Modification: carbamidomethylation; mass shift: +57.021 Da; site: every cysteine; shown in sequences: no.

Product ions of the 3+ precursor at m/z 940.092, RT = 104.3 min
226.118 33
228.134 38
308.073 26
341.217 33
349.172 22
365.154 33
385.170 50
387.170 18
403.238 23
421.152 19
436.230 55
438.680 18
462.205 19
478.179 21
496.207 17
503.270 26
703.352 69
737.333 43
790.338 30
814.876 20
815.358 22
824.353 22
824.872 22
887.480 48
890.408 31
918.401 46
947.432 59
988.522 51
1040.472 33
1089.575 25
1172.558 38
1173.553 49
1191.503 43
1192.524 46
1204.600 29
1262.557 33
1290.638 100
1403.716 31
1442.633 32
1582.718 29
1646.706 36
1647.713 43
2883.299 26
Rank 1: VQHAPPEMGPQPSAEASWQFFM[+15.9949]SDK, high, 90%
Modified residues: oxidation on M22
Formula: C125H180N32O39S2
Intensity explained: 44%
Bonds covered: 11 of 24
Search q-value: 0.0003
Peak identities: 349.172 y3, 496.207 y4, 790.338 y6, 918.401 y7, 1191.503 y9, 1262.557 y10, 1646.706 y14, 228.134 b2, 436.230 b4, 890.408 b8, 947.432 b9, 1172.558 b11, 387.170 y6-NH3(2+), 1582.718 y14-CH4SO, 815.358 y14-NH3(2+), 385.170 int(PSAE), 1173.553 b11+i, 1647.713 y14+i

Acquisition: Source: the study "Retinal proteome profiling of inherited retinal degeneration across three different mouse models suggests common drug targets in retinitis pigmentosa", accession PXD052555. Source organism: Mus musculus. Experimental condition: material: retina; genotype: wild type; health: healthy; time: postnatal day 38; setting: dark rearing to postnatal day 28, then cyclic light rearing for 9 days; sex: male. The digesting enzyme was trypsin. Mass spectrometer Q Exactive, fragmentation HCD.